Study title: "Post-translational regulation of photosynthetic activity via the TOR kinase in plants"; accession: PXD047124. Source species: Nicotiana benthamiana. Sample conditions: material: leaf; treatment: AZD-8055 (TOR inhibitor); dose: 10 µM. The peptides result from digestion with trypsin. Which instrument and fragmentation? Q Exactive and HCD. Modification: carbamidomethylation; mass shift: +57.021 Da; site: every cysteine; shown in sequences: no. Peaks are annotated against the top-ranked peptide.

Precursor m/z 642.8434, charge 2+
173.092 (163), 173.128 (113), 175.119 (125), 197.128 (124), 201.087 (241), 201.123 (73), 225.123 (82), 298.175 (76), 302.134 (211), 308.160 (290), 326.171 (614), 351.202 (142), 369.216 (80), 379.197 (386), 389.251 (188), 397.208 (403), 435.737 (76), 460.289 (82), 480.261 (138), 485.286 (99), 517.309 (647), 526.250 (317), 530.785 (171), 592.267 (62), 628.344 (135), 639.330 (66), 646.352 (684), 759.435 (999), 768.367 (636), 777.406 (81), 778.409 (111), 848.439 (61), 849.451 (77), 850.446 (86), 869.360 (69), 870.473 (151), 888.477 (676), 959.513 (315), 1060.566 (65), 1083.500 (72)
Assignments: 389.251 is y4, 460.289 is y5, 517.309 is y6, 646.352 is y7, 759.435 is y8, 888.477 is y9, 959.513 is y10, 480.261 is y10++, 1060.566 is y11, 530.785 is y11++, 225.123 is b2, 326.171 is b3, 397.208 is b4, 526.250 is b5, 639.330 is b6, 628.344 is y7-H2O, 870.473 is y9-H2O, 435.737 is y9-H2O++, 308.160 is b3-H2O, 379.197 is b4-H2O, 197.128 is a2, 298.175 is a3, 369.216 is a4, 173.092 is int(TA), 201.087 is int(AE), 302.134 is int(TAE)
First choice: (pyro)-QLTAELEGAGGKK
ID confidence: 99%
Also possible: none
Mass error: +0.1 ppm
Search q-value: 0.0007
Protein: Carbonic anhydrase (LOC104249330, A0A1U7YXZ6)
Location: 56-68
Observed mass: 1283.672 Da
Stretches of unproven order: Q1-L2, G10-K13